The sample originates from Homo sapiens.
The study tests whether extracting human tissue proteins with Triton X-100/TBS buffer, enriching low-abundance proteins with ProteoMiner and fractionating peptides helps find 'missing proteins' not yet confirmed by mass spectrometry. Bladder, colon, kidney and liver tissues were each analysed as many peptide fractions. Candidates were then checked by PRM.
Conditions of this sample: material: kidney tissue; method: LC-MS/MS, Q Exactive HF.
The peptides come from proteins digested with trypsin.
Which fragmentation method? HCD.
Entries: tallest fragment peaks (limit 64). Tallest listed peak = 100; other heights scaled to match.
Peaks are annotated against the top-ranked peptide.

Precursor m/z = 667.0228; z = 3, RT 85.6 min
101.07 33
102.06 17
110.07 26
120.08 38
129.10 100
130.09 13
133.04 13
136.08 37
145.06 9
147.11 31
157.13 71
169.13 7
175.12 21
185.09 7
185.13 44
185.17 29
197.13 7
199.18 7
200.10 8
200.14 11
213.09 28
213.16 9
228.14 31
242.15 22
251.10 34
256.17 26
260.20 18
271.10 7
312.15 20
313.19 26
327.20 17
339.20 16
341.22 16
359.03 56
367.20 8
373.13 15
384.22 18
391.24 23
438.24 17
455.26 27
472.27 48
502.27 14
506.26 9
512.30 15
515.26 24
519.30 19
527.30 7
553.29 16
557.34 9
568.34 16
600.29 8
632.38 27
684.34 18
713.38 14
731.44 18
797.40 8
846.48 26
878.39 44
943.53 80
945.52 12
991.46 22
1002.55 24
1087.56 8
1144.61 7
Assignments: 147.11 = y1+, 260.20 = y2+, 391.24 = y3+, 519.30 = y4+, 632.38 = y5+, 731.44 = y6+, 846.48 = y7+, 943.53 = y8+, 472.27 = y8++, 1087.56 = y10+, 1144.61 = y11+, 185.13 = b2+, 313.19 = b3+, 384.22 = b4+, 455.26 = b5+, 568.34 = b6+, 129.10 = y1-H2O+, 130.09 = y1-NH3+, 502.27 = y4-NH3+, 367.20 = b4-NH3+, 438.24 = b5-NH3+, 157.13 = a2+, 256.17 = int AAL, 312.15 = int PDV, 327.20 = int AALA, 341.22 = int VLQ, 553.29 = int PDVLQ, 684.34 = int PDVLQM, 101.07 = Q immonium, 102.06 = E immonium
Shortlist:
1. ALQAALAESGGSPDVLQMLK (99%)
Modified residues: none | Monoisotopic mass: 1998.0456 Da | Backbone bonds with an ion: 15 of 19 | Observed mass: 1998.047 Da